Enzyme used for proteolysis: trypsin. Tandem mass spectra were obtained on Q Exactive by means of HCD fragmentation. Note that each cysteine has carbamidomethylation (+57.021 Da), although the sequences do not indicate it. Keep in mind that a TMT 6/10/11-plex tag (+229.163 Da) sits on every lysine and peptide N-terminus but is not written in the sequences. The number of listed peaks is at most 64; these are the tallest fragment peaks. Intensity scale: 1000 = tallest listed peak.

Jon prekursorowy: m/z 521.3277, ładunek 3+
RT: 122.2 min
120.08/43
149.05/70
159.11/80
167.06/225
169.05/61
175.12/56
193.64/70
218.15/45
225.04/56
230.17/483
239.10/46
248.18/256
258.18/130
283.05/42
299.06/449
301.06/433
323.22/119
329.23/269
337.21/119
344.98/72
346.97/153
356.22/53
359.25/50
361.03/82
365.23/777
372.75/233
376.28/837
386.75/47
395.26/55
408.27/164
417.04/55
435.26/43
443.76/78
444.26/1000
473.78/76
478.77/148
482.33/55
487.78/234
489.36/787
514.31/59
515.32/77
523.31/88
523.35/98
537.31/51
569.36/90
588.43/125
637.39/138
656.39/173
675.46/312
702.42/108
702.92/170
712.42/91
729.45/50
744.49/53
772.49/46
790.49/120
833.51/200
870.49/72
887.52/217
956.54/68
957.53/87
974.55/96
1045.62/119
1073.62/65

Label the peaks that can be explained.
376.28 y1
489.36 y2
588.43 y3
675.46 y4
790.49 y5
193.64 b1 2+
337.21 b4 2+
772.49 b5
386.75 b5 2+
887.52 b6
444.26 b6 2+
974.55 b7
487.78 b7 2+
1073.62 b8
537.31 b8 2+
359.25 y1-NH3
523.31 y8-H2O 2+
482.33 b2-NH3
569.36 b3-NH3
656.39 b4-NH3
870.49 b6-NH3
435.26 b6-H2O 2+
956.54 b7-H2O
957.53 b7-NH3
478.77 b7-H2O 2+
744.49 a5
1045.62 a8
515.32 p-H2O 3+
230.17 cleaved tag

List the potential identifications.
RLSSVDSVLK
Confidence: confident

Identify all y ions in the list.
y1, y2, y3, y4 and y5.

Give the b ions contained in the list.
b1, b4, b5, b6, b7 and b8.